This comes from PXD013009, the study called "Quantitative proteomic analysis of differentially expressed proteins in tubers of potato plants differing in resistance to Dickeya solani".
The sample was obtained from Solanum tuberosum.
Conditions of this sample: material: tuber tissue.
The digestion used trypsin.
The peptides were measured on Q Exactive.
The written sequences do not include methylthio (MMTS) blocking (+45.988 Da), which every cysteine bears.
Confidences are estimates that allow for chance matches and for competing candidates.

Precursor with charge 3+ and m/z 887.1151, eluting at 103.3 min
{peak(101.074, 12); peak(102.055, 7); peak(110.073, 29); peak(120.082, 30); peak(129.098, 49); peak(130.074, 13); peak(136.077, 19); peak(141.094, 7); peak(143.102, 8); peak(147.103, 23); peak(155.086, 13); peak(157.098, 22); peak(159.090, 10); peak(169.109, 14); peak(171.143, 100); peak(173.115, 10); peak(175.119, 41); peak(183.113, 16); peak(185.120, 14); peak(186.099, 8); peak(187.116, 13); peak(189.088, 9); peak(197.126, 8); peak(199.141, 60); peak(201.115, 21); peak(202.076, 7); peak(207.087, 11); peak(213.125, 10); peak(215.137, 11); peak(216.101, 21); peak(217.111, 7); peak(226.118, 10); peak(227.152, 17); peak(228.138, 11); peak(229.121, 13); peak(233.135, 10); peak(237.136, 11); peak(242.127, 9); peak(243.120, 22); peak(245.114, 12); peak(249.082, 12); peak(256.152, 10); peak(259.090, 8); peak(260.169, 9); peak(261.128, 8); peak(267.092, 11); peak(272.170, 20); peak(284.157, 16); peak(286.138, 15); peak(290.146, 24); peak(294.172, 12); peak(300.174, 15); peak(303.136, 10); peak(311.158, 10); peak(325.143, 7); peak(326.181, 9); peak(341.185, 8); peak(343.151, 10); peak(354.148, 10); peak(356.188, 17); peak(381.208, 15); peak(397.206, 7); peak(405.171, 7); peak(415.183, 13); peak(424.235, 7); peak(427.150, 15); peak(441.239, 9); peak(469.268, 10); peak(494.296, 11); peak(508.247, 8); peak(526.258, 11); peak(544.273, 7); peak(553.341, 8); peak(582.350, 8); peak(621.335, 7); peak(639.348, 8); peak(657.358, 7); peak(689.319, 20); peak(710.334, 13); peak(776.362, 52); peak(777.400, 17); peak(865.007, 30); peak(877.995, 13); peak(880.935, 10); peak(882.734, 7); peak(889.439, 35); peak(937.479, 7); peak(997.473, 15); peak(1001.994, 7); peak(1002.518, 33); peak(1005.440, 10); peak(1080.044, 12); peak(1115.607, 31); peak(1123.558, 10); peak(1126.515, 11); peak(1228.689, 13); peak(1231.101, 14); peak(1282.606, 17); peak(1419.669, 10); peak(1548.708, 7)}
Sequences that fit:
* VVTNSGVEIIVEHGVEGYPFTQER (prob. 99%)
PTMs: none | Monoisotopic mass: 2658.3289 Da | Matched intensity: 23% | Order taken from the database: T3-N4, G6-V7, I10-V11, G14-V15, G17-E23
Marked peaks: 199.141 = b2, 175.119 = y1, 120.082 = F immonium, 110.073 = H immonium, 136.077 = Y immonium, 1282.606 = y11, 997.473 = y8, 286.138 = GVE internal, 1231.101 = y22++, 710.334 = y12++, 1080.044 = y19++, 1126.515 = y9, 880.935 = y15++, 1123.558 = y20++, 1419.669 = y12, 639.348 = b7-H2O, 102.055 = E immonium, 937.479 = y16++, 657.358 = b7, 397.206 = b4-NH3, 1001.994 = y17++, 1548.708 = y13
Probably co-isolated: STIGGQILLLSGQVDDR [z=2] - 189.088 = b2, 290.146 = y2, 405.171 = y3, 544.273 = b6, 689.319 = y6, 889.439 = y8, 1002.518 = y9, 1115.607 = y10, 1228.689 = y11